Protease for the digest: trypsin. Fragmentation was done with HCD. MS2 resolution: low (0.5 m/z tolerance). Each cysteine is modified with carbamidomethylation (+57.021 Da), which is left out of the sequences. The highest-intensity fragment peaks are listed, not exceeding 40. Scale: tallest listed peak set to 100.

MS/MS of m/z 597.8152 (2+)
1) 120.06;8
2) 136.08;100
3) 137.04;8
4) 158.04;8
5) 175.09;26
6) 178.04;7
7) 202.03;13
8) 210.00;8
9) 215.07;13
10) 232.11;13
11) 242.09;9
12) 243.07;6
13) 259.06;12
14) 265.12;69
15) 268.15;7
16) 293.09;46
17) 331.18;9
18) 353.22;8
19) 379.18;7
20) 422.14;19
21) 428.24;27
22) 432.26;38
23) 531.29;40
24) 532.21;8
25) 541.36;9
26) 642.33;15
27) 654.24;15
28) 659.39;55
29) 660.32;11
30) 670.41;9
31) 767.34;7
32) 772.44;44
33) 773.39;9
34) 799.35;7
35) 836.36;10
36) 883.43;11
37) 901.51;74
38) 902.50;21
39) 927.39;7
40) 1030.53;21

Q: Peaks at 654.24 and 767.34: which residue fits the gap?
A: The difference is 113.10, which corresponds to leucine or isoleucine (L/I), residue mass 113.08.

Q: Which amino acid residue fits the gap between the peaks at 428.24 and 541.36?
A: A gap of 113.12 fits leucine or isoleucine (L/I), residue mass 113.08.

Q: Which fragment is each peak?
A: 175.09 y1 +R | 232.11 y2 +G | 331.18 y3 +V | 428.24 y4 +P | 541.36 y5 +L | 670.41 y6 +E | 927.39 y9 +DAA | 268.15 b2 +[Gln->pyro-Glu]-QR | 654.24 b6 | 767.34 b7 +L | 158.04 y1-NH3 | 215.07 y2-NH3 | 836.36 a8

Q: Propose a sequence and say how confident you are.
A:
1. [Gln->pyro-Glu]-QRDAAELPVGR (prob. 98%)

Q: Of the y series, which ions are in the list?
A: y1, y2, y3, y4, y5, y6 and y9.

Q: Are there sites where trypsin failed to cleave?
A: Count: 1. Location: after R2.